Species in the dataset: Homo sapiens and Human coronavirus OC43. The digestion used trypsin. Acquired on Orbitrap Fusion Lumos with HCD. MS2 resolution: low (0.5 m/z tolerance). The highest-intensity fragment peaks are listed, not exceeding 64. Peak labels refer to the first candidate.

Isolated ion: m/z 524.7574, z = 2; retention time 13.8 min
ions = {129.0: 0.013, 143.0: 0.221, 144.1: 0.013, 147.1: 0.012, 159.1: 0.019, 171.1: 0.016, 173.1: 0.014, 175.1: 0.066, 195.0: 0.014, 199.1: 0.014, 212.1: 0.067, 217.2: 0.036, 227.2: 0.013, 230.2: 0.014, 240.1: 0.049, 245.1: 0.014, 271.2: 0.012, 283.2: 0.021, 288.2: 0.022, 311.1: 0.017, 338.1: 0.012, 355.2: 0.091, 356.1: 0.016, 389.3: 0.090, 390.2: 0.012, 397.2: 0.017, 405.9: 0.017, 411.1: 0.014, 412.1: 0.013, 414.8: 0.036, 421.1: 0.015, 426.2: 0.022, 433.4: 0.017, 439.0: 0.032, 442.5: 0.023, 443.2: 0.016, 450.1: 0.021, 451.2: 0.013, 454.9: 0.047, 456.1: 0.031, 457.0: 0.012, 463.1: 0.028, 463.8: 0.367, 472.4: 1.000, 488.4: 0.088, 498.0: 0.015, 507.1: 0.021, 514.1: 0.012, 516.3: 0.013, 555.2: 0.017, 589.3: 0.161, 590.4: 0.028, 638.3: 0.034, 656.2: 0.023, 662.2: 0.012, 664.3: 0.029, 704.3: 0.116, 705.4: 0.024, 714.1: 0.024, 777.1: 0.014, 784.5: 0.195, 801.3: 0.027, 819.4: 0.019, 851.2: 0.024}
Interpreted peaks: 175.1 y(1); 589.3 y(5); 801.3 y(7)-H2O; 212.1 b(3)-H2O; 704.3 y(6) or b(7); 590.4 y(5)+i
Possible peptides:
#1 GTADDMLAVR	90%
Mods: none
Error: -1.6 ppm
Share of listed intensity explained: 13%
Bonds covered: 2 of 9
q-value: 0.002
Order not shown by the fragments: G1-D5, M6-V9